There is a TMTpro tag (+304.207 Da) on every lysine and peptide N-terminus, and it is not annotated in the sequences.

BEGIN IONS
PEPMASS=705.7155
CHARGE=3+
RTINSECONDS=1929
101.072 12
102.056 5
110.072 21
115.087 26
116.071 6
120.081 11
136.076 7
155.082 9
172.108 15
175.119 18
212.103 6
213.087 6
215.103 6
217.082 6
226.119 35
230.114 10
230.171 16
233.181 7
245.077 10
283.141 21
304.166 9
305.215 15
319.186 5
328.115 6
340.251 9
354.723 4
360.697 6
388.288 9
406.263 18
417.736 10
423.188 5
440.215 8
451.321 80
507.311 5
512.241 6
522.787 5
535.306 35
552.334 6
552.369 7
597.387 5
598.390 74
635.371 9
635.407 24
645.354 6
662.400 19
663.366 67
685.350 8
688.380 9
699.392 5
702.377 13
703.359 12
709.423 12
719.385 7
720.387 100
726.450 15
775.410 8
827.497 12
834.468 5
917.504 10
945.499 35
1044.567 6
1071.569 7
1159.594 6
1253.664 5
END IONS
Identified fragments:
ion	m/z
imm(Q)	101.072
imm(E)	102.056
imm(F)	120.081
int(GP)	155.082
int(TQ-H2O)	212.103
int(VD)	215.103
int(DE-CO)	217.082
int(PQ)	226.119
int(TQ)	230.114
int(DE)	245.077
int(QGP)	283.141
intact tag	305.215
b1	406.263
int(PQVD)	440.215
y1	451.321
a2	507.311
b2	535.306
y2	598.390
a3	635.371
b3-H2O	645.354
b3	663.366
b4-H2O	702.377
b4-NH3	703.359
y3-NH3	709.423
b4	720.387
y3	726.450
y4	827.497
a6	917.504
b6	945.499
b7	1044.567
y6	1071.569
b8	1159.594
First choice: TEQGPQVDETQFK (99%)
Chemical formula: C80[13C]14H149N19[15N]4O31 | Precursor mass error: +5.0 ppm | Matched intensity: 69% | Bonds covered: 11 of 12 | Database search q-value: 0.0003 | Protein: Aldehyde dehydrogenase, mitochondrial (Aldh2, P47738)

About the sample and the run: The material is from Mus musculus. Liver fractions run on short gels, in-gel trypsin digestion, TMT 18-plex labelling, pooled, basic pH reverse-phase offline fractionation, nano C18 acidic LC-MS/MS (90 min) in data-dependent HCD mode. Experimental condition: run type: fraction series; material: liver; fraction: 22. Protein cleavage by trypsin. Fragmentation was carried out by HCD, with Orbitrap Exploris 480 as the instrument.